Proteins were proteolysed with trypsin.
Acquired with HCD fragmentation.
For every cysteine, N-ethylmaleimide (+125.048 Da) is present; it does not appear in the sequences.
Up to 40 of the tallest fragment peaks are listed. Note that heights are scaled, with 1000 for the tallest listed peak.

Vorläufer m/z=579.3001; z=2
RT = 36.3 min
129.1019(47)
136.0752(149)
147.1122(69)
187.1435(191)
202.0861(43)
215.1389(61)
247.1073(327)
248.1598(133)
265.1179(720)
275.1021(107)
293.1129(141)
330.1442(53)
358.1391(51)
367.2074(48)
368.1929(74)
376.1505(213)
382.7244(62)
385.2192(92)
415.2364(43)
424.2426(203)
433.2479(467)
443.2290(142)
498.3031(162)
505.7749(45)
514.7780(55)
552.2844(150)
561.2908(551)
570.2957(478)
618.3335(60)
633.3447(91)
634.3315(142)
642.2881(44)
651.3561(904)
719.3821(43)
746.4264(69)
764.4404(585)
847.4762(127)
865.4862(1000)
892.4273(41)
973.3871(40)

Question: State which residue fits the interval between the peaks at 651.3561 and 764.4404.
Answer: The distance between the peaks is 113.0843, which fits the residue mass of leucine or isoleucine (L/I), 113.0841.

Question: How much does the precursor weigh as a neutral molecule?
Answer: 1156.586 Da. Working: subtract the proton mass 1.00728 from the m/z, then multiply by 2.

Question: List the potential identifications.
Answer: {"EYTIH[Oxidation]LHTK": "90%"}

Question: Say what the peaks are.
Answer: y_1-H2O+ at 129.10 | Imm-Y at 136.08 | y_1+ at 147.11 | TI-CO internal at 187.14 | TI internal at 215.14 | y_2+ at 248.16 | a_2+ at 265.12 | b_2-H2O+ at 275.10 | b_2+ at 293.11 | y_3-H2O+ at 367.21 | y_3-NH3+ at 368.19 | b_3-H2O+ at 376.15 | y_6++ at 382.72 | y_3+ at 385.22 | y_7-H2O++ at 424.24 | y_7++ at 433.25 | y_4+ at 498.30 | y_8-H2O++ at 505.77 | y_8++ at 514.78 | parent-H2O++ at 570.30 | y_5-H2O+ at 633.34 | y_5-NH3+ at 634.33 | b_5-H2O+ at 642.29 | y_5+ at 651.36 | y_6-H2O+ at 746.43 | y_6+ at 764.44 | y_7-H2O+ at 847.48 | y_7+ at 865.49 | b_7-H2O+ at 892.43

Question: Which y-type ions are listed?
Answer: y1, y2, y3, y4, y5, y6, y7 and y8.

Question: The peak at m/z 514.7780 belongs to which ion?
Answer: It is y_8++ at m/z 514.7780: the last 8 residues (YTIHLHTK), charge 2+.